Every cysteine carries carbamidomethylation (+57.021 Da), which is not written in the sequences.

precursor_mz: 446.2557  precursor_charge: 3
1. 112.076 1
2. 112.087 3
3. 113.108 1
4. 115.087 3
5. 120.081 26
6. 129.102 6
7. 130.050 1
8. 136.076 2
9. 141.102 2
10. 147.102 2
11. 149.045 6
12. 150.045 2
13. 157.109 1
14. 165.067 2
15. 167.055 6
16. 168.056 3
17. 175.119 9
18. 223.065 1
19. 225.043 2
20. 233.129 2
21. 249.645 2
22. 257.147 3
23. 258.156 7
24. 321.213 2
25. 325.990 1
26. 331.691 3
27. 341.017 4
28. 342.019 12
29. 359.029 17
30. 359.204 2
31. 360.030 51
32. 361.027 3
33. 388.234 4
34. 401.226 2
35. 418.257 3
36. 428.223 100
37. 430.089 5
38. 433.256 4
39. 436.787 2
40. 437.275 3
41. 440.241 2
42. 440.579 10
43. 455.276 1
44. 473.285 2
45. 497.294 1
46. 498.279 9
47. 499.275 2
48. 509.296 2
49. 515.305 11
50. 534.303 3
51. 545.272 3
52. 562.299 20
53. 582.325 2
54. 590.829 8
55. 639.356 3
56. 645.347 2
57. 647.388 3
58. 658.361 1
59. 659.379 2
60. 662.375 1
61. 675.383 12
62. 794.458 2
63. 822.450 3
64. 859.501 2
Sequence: RYIEIFPSRR (near certain)
Modified residues: none | Chemical formula: C61H97N19O15 | Mass error: +3.1 ppm | Protein match: G-rich sequence factor 1 (GRSF1, Q12849) | Protein positions: 317-326 | Precursor neutral mass: 1335.745 Da
Fragment annotation: Imm-F 120.081; b4 562.299; b5 675.383; y4 515.305; precursor-NH3³⁺ 440.579; y1 175.119; y4-NH3 498.279; y9²⁺ 590.829; y4²⁺ 258.156; y6²⁺ 388.234; b3 433.256; a5 647.388; y5²⁺ 331.691; Imm-R-NH3 112.087; y3 418.257; a4 534.303; b4-NH3 545.272; b6 822.450; y5-NH3 645.347; y8²⁺ 509.296; Imm-Y 136.076; a6 794.458; y4-NH3²⁺ 249.645; y3-NH3 401.226; b5-NH3 658.361; y4-H2O 497.294; y5 662.375; y1-H2O 157.109

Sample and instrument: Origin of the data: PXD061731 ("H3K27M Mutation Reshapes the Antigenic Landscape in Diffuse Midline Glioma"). Taxonomy: Homo sapiens. The study asks how the H3K27M histone mutation shapes HLA class I peptide presentation in paediatric diffuse midline glioma. Patient-derived H3K27M-mutant cell lines and isogenic lines with the mutant allele knocked out were profiled by immunopeptidomics, basal and after IFN-gamma stimulation. This subset holds the untreated BT245 parental and knockout samples, each as two acetonitrile fraction pools. Sample conditions: strain: BT245; material: cells; genotype: H3K27M mutant (parental); health: diffuse midline glioma, H3K27-altered; treatment: untreated; medium: tumour stem medium; extract: HLA class I immunoprecipitation (W6/32). Digestion: none; peptides measured without protease treatment. The peptide ions were fragmented by HCD; the mass spectrometer was Orbitrap Exploris 480.